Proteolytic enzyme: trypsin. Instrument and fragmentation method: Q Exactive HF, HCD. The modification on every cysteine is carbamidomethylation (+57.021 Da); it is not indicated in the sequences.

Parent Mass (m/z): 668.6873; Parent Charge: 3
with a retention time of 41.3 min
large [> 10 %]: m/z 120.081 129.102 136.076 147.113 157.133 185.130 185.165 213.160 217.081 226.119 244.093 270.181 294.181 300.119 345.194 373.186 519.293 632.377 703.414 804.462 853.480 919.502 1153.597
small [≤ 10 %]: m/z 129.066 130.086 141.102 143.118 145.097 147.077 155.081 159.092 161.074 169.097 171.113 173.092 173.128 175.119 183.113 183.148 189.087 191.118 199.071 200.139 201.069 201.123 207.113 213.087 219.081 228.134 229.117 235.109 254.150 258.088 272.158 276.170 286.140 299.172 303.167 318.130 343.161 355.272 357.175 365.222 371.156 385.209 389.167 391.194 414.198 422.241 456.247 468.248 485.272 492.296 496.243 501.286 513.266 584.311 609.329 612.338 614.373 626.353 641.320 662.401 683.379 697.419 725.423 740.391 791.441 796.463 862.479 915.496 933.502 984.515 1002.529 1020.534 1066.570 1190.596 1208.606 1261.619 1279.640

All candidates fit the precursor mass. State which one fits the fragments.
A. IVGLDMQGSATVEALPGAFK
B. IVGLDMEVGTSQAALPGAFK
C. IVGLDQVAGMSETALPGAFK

IVGLDQVAGMSETALPGAFK, listed as C.

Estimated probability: 0.99
Explained peaks: y1 at 147.113; y2 at 294.181; y3 at 365.222; y3++ at 183.113; y4 at 422.241; y5 at 519.293; y6 at 632.377; y7 at 703.414; y8 at 804.462; y9 at 933.502; y10 at 1020.534; y12 at 1208.606; y13 at 1279.640; b2 at 213.160; b3 at 270.181; b6 at 626.353; b7 at 725.423; b8 at 796.463; b9 at 853.480; b10 at 984.515; y1-H2O at 129.102; y1-NH3 at 130.086; y2-H2O at 276.170; y9-H2O at 915.496; y10-H2O at 1002.529; y12-H2O at 1190.596; y13-H2O at 1261.619; b6-NH3 at 609.329; a2 at 185.165; AG internal at 129.066; GL-CO internal at 143.118; TA-CO internal at 145.097; PG internal at 155.081; AL-CO internal at 157.133; GL internal at 171.113; TA internal at 173.092; AL internal at 185.130; SE-CO internal at 189.087; SE-H2O internal at 199.071; QV-CO internal at 200.139; MS-H2O internal at 201.069; LD-CO internal at 201.123; SE internal at 217.081; MS internal at 219.081; PGA internal at 226.119; QV internal at 228.134; LD internal at 229.117; DQ internal at 244.093; GLD internal at 286.140; QVA internal at 299.172; SET-H2O internal at 300.119; SET internal at 318.130; DQV internal at 343.161; LDQ internal at 357.175; PGAF internal at 373.186; VGLD internal at 385.209; SETA internal at 389.167; GLDQ internal at 414.198; LDQV internal at 456.247; F immonium at 120.081